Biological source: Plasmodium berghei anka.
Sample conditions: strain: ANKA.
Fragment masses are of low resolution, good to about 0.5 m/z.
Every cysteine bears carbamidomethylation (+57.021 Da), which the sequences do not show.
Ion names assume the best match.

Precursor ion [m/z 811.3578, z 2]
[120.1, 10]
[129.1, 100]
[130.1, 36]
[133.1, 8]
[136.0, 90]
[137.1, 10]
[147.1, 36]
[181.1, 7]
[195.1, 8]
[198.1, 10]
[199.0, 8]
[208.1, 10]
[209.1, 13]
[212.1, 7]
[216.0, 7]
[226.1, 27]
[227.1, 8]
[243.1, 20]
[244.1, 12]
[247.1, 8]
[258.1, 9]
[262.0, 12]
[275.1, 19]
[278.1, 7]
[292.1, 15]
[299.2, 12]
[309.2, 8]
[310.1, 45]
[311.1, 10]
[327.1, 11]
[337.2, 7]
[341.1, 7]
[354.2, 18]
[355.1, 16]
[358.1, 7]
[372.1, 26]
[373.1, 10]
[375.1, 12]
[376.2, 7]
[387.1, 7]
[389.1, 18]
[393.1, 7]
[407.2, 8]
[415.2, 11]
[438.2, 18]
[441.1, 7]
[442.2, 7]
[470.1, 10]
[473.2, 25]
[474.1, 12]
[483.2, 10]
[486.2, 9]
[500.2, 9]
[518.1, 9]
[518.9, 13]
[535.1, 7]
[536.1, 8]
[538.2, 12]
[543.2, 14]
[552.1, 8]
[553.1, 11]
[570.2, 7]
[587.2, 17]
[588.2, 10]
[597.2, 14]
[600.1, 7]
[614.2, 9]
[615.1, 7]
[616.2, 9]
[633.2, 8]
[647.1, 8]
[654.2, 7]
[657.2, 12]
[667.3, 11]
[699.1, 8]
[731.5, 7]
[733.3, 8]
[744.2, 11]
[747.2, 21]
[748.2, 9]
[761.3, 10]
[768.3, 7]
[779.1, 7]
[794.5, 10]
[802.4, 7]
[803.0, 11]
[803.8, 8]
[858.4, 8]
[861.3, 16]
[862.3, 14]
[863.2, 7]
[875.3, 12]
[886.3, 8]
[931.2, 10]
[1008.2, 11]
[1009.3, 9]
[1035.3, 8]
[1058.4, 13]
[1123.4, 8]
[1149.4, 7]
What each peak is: y1+ +K at 147.1 | y2+ +Y at 310.1 | y3+ +Y at 473.2 | y4+ +N at 587.2 | y5+ +C at 747.2 | y6+ +N at 861.3 | b2+ +KN at 243.1 | b3+ +E at 372.1 | b4+ +Q at 500.2 | b5+ +N at 614.2 | b6+ +F at 761.3 | b7+ +N at 875.3 | b8+ +C at 1035.3 | b9+ +N at 1149.4 | y1-H2O+ at 129.1 | y2-H2O+ at 292.1 | y4-NH3+ at 570.2 | b2-NH3+ at 226.1 | b3-H2O+ at 354.2 | b4-NH3+ at 483.2 | b5-NH3+ at 597.2 | b6-NH3+ at 744.2 | b7-NH3+ at 858.4 | a6+ at 733.3 | precursor-H2O++ at 802.4 | immonium F at 120.1 | immonium Y at 136.0 | y5+ isotope at 748.2
Shortlist:
- KNEQNFNCNYYK, 99%
Elemental formula: C70H100N20O23S
Theoretical neutral mass: 1620.6991 Da
Explained intensity: 45%